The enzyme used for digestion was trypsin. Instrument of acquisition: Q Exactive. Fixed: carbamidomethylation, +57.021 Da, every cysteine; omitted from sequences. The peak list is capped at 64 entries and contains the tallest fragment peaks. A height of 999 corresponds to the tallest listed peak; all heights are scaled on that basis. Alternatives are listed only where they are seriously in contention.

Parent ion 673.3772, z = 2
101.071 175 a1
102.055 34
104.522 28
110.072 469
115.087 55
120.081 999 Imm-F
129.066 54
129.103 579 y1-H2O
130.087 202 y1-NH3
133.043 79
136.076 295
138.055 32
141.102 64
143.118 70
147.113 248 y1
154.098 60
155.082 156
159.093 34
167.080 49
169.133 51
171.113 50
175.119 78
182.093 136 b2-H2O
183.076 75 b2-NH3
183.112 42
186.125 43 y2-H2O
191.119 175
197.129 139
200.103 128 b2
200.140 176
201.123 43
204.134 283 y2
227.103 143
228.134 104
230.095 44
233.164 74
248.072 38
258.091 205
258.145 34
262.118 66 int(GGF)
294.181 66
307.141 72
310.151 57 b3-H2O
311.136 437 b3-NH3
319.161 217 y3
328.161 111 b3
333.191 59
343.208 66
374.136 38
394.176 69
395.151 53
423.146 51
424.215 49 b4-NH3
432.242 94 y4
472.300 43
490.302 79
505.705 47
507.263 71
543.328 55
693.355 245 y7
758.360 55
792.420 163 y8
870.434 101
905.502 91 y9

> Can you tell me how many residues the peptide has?
The peptide has 13 residues.

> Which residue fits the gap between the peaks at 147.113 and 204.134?
The interval measures 57.021 and matches glycine (G), residue mass 57.021.

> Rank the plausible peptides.
1) QAQILVGGFIDGK 99%

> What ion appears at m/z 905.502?
m/z 905.502 = y9; the last 9 residues (LVGGFIDGK), charge 1+.

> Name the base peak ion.
m/z 120.081 represents Imm-F, namely the immonium ion of phenylalanine.

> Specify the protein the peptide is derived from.
Precorrin-4 C(11)-methyltransferase (cobM, S5ZYI0, Treponema pedis), residues 217 to 229.